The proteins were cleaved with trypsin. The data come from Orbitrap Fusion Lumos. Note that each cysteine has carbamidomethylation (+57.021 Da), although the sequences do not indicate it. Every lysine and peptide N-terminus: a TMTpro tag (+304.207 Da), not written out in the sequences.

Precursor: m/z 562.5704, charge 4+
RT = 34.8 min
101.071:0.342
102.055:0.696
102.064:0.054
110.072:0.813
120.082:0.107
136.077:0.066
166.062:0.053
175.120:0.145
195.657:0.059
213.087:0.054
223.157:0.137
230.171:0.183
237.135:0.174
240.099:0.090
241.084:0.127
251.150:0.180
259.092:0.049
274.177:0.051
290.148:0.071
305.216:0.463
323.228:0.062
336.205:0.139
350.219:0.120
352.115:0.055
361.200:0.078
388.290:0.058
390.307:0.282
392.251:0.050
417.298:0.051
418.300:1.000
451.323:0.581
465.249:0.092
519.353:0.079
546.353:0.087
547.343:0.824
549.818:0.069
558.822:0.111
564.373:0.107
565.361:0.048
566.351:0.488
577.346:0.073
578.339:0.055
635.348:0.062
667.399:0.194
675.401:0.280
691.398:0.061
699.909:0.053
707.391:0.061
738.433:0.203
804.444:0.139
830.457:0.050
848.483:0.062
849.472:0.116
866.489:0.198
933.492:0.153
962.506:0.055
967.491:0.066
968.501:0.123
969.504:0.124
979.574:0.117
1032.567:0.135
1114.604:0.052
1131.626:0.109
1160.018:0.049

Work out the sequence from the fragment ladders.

Neutral precursor mass: 2246.252 Da, from m/z 562.5704 at charge 4+.

Series: y; read from: C-terminus; start: water plus a proton (19.018):
y1 451.323: +432.305 = K(+304.21)
y2 566.351: +115.028 = D
y3 667.399: +101.048 = T
y4 738.433: +71.034 = A
y5 866.489: +128.056 = Q
y6 979.574: +113.085 = L/I
Subtracting the last y ion from MH+: 1267.69 = a gap, not read here

b ladder, starting at 1.007 for a proton, read from the N-terminus:
b1 418.300: +417.293 = L/I with the terminal +304.21
b2 547.343: +129.043 = E
b3 675.401: +128.058 = Q
b4 804.444: +129.043 = E
b5 933.492: +129.048 = E
b6 1032.567: +99.075 = V
b7 1131.626: +99.059 = V

Across the two ladders, b 1131.626 to the complement of y 979.574: 137.07 = H

LEQEEVVHLQATDK matches; calculated mass 2246.240 Da. These steps cannot tell L from I.

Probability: 99%
Assigned peaks: 451.323 y1, 566.351 y2, 667.399 y3, 738.433 y4, 866.489 y5, 979.574 y6, 558.822 y7^2, 418.300 b1, 547.343 b2, 675.401 b3, 804.444 b4, 933.492 b5, 1032.567 b6, 1131.626 b7, 691.398 b9^2, 848.483 y5-H2O, 849.472 y5-NH3, 549.818 y7-H2O^2, 1114.604 b7-NH3, 390.307 a1, 519.353 a2, 223.157 internal HL-CO, 237.135 internal VH, 241.084 internal EE-H2O, 251.150 internal HL, 259.092 internal EE, 336.205 internal VVH, 350.219 internal VHL, 465.249 internal EVVH, 101.071 imm(Q), 102.055 imm(E), 110.072 imm(H), 305.216 tag ion